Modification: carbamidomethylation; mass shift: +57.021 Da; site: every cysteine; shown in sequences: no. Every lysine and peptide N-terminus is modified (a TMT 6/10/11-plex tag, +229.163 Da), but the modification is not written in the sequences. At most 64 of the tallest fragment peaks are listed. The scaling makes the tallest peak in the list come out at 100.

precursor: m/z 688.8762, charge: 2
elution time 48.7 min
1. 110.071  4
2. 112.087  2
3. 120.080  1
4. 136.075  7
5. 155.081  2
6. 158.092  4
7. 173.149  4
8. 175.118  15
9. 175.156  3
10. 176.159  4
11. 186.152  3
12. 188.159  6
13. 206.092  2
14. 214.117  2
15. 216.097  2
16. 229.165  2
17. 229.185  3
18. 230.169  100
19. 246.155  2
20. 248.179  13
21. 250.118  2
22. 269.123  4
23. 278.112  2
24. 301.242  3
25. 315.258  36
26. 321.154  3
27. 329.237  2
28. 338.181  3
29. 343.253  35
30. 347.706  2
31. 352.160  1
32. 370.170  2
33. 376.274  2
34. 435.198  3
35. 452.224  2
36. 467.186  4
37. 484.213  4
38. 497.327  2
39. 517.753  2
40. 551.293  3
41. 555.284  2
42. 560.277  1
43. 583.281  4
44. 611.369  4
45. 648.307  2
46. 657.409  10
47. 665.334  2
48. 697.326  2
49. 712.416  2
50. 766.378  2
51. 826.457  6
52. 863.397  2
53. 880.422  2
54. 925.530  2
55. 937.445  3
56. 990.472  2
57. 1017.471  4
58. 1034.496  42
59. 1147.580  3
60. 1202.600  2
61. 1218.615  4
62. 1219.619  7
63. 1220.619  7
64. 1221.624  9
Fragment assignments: {"immonium R-NH3": 112.09, "immonium Y": 136.08, "internal PG": 155.08, "y1-NH3": 158.09, "y1": 175.12, "internal NV": 214.12, "internal NT": 216.10, "cleaved tag": 230.17, "internal NY-CO": 250.12, "internal PGN": 269.12, "internal NY": 278.11, "a1": 315.26, "y2-NH3": 321.15, "y2": 338.18, "b1": 343.25, "internal PGNT": 370.17, "y3-NH3": 435.20, "y3": 452.22, "internal PGNTN": 484.21, "b3": 497.33, "y9++": 517.75, "y4": 551.29, "internal PGNTNV": 583.28, "b4": 611.37, "y5-NH3": 648.31, "y5": 665.33, "b5": 712.42, "y6": 766.38, "b6": 826.46, "y7-NH3": 863.40, "y7": 880.42, "b7": 925.53, "y8": 937.45, "y9-NH3": 1017.47, "y9": 1034.50}
Candidates, best first:
1) LPGNTNVNYR, very high
Mods: only the fixed ones
Monoisotopic mass: 1375.7411 Da
Matched intensity: 74%
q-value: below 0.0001
Protein match: Bromodomain PHD finger transcription factor (Bptf, A2A654)
Residues: 1051-1060
Precursor neutral mass: 1375.738 Da

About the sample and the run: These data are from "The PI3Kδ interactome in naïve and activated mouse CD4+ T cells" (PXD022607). The material is from Mus musculus. The digestion used trypsin. Mass spectrometer Q Exactive Plus, fragmentation HCD.